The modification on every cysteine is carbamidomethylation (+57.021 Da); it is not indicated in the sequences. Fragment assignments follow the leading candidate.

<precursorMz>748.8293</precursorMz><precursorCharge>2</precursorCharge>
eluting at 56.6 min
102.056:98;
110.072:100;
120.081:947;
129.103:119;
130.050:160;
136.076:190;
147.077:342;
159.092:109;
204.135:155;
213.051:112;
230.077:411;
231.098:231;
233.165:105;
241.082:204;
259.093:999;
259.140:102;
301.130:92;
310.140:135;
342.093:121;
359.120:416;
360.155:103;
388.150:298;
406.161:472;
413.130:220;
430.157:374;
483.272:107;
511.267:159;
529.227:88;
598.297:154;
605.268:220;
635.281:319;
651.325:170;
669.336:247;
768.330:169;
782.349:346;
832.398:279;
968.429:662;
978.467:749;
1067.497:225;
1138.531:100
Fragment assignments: y2 +GK = 204.135 | y6 = 635.281 | y7 +F = 782.349 | y8 +W = 968.429 | y9 +V = 1067.497 | y10 +A = 1138.531 | b2 +DN = 230.077 | b3 +E = 359.120 | b4 +A = 430.157 | b5 +V = 529.227 | y1-H2O = 129.103 | b2-NH3 = 213.051 | b3-NH3 = 342.093 | b4-NH3 = 413.130 | imm E = 102.056 | imm F = 120.081 | imm W = 159.092
Best candidate: DNEAVWFGCDVGK
Confidence: near certain
Not ruled out: nothing close
Molecular formula: C65H93N17O22S
Monoisotopic mass: 1495.6402 Da
Precursor mass error: +2.6 ppm
Bonds covered: 7 of 12
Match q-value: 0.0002
Source protein: Bleomycin hydrolase (LOC116295917, A0A6P8I4L2)
Residues: 321-333

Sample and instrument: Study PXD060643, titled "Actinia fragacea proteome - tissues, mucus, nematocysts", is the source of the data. The sample analysed here came from Actinia fragacea. Conditions of this sample: extract: SDT buffer protein extract, trypsin digest. The proteins had been digested by trypsin. Run on Q Exactive HF, fragmented with HCD.